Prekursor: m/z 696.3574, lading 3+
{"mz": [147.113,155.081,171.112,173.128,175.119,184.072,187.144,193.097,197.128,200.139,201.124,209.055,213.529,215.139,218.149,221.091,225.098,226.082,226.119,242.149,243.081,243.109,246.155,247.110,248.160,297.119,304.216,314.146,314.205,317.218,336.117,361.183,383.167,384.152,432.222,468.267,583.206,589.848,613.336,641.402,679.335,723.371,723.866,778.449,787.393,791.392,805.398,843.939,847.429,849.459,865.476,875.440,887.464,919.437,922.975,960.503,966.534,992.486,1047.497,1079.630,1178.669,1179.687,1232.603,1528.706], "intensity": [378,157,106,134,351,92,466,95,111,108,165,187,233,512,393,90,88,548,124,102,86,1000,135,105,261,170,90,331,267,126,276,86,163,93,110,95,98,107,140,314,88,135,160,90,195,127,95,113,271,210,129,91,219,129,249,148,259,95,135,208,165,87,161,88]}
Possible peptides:
1. NQASIQGRPPYAASAEEVAK (99%)
Monoisotopic mass: 2086.0443 Da
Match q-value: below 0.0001
From protein: Constitutive coactivator of PPAR-gamma-like protein 1 (FAM120A, U3BAQ1)
Residues the ladder does not order: N1-Q2, G7-R8, P9-Y11, A12-E17
Peak assignments: [(147.113, "y1"), (200.139, "y2-H2O"), (201.124, "y2-NH3"), (218.149, "y2"), (225.098, "b2-H2O"), (226.082, "b2-NH3"), (243.109, "b2"), (297.119, "b3-NH3"), (314.146, "b3"), (317.218, "y3"), (383.167, "b4-H2O"), (384.152, "b4-NH3"), (723.371, "y14²⁺"), (723.866, "y14²⁺+i"), (787.393, "y15²⁺"), (843.939, "y16²⁺"), (875.440, "y9"), (887.464, "y17²⁺"), (922.975, "y18²⁺"), (1232.603, "y12")]

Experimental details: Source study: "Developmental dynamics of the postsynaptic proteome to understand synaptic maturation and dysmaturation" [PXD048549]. Species listed for the study: Callithrix jacchus and Mus musculus. Sample details: health: normal; time: adult; extract: postsynaptic density fraction. The sample was digested using trypsin. Run on Q Exactive HF-X, fragmented with HCD.